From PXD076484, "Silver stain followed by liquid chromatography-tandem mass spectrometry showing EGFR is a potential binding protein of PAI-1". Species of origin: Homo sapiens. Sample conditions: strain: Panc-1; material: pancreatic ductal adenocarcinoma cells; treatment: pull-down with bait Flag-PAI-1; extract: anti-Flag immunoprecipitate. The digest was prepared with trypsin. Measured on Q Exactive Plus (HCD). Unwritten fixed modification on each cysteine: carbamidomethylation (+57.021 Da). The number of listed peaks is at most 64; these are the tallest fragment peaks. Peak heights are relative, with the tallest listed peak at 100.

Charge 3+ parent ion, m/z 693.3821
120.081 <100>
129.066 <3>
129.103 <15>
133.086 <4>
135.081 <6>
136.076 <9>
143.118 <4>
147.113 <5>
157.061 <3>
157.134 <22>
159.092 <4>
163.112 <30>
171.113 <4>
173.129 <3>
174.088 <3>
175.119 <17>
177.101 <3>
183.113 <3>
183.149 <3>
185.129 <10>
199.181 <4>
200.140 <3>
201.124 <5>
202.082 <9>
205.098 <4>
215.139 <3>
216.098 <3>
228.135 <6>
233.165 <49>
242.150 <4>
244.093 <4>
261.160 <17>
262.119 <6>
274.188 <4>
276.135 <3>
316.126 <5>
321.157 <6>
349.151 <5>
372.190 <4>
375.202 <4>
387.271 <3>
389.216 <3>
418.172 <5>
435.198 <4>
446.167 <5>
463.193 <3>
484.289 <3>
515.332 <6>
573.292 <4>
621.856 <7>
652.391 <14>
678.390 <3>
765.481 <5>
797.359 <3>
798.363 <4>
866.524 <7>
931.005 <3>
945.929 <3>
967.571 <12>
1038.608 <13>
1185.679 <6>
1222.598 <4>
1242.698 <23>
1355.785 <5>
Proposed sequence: FLNSGGFIGFATTIHQIVR
Confidence: near certain, 99%
Mods: none
Molecular formula: C97H148N26O25
Calculated monoisotopic mass: 2077.1109 Da
Precursor error: +6.5 ppm
Explained intensity: 67%
Bonds covered: 14 of 18
Protein match: Multifunctional procollagen lysine hydroxylase and glycosyltransferase LH3 (PLOD3, O60568)
Location: 163-181
Protein's organism: Homo sapiens
Observed mass: 2077.124 Da
Annotation:
120.081 <100> [imm(F)]
129.066 <3> [none]
129.103 <15> [none]
133.086 <4> [none]
135.081 <6> [none]
136.076 <9> [none]
143.118 <4> [internal IG-CO]
147.113 <5> [none]
157.061 <3> [none]
157.134 <22> [none]
159.092 <4> [none]
163.112 <30> [none]
171.113 <4> [internal IG]
173.129 <3> [none]
174.088 <3> [internal NS-CO]
175.119 <17> [y1]
177.101 <3> [internal GF-CO]
183.113 <3> [none]
183.149 <3> [none]
185.129 <10> [none]
199.181 <4> [none]
200.140 <3> [internal LN-CO]
201.124 <5> [none]
202.082 <9> [internal NS]
205.098 <4> [internal GF]
215.139 <3> [internal TI]
216.098 <3> [none]
228.135 <6> [internal LN]
233.165 <49> [a2]
242.150 <4> [internal QI]
244.093 <4> [none]
261.160 <17> [b2]
262.119 <6> [internal GGF]
274.188 <4> [y2]
276.135 <3> [internal GFA]
316.126 <5> [internal NSGG]
321.157 <6> [none]
349.151 <5> [internal SGGF]
372.190 <4> [internal LNSG]
375.202 <4> [b3]
387.271 <3> [y3]
389.216 <3> [internal IGFA]
418.172 <5> [none]
435.198 <4> [none]
446.167 <5> [none]
463.193 <3> [none]
484.289 <3> [y8^2+]
515.332 <6> [y4]
573.292 <4> [none]
621.856 <7> [y11^2+]
652.391 <14> [y5]
678.390 <3> [y12^2+]
765.481 <5> [y6]
797.359 <3> [none]
798.363 <4> [none]
866.524 <7> [y7]
931.005 <3> [none]
945.929 <3> [none]
967.571 <12> [y8]
1038.608 <13> [y9]
1185.679 <6> [y10]
1222.598 <4> [none]
1242.698 <23> [y11]
1355.785 <5> [y12]